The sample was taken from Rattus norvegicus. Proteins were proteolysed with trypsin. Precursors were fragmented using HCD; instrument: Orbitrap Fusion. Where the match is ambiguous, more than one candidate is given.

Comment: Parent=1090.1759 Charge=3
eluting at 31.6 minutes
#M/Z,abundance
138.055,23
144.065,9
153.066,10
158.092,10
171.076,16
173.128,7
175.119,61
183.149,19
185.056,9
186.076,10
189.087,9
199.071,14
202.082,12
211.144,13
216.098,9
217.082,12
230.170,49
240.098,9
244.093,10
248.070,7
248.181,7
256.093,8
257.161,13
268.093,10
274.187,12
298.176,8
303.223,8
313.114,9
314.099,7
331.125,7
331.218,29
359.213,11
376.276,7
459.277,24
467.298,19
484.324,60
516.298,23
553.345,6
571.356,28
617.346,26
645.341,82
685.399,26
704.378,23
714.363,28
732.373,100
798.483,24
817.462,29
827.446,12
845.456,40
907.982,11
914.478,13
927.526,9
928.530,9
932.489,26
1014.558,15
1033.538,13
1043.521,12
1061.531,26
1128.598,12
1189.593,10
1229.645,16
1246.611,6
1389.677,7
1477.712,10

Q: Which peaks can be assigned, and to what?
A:
158.092: y1-NH3
171.076: int(ST-H2O)
175.119: y1
183.149: int(PL-CO)
189.087: int(ST)
199.071: int(ES-H2O)
202.082: int(NS)
211.144: int(PL)
216.098: int(TN)
217.082: int(ES)
230.170: whole tag
244.093: int(NE)
248.070: int(SC[Carbamidomethyl])
257.161: y2-NH3
274.187: y2
298.176: int(SPL)
303.223: a1
313.114: int(TDN-H2O)
331.125: int(TDN)
331.218: b1
459.277: b2
467.298: y4-NH3
484.324: y4
516.298: b3
553.345: y5-H2O
571.356: y5
617.346: a4
645.341: b4
685.399: y6
704.378: a5
714.363: b5-H2O
732.373: b5
798.483: y7
817.462: a6
827.446: b6-H2O
845.456: b6
914.478: b7-H2O
927.526: y8
928.530: y8 isotope
932.489: b7
1014.558: y9
1033.538: a8
1043.521: b8-H2O
1061.531: b8
1128.598: y10
1189.593: b9
1229.645: y11
1246.611: b10
1389.677: y12

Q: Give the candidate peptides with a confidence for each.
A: [TMT6plex]-TQGESISEQGSTDNESC[Carbamidomethyl]TNSELNSPLVR (prob. 99%)

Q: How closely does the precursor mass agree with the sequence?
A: Using the theoretical m/z of 1090.1739, one obtains an error of +1.8 ppm.

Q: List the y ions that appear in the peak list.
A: y1, y2, y4, y5, y6, y7, y8, y9, y10, y11 and y12.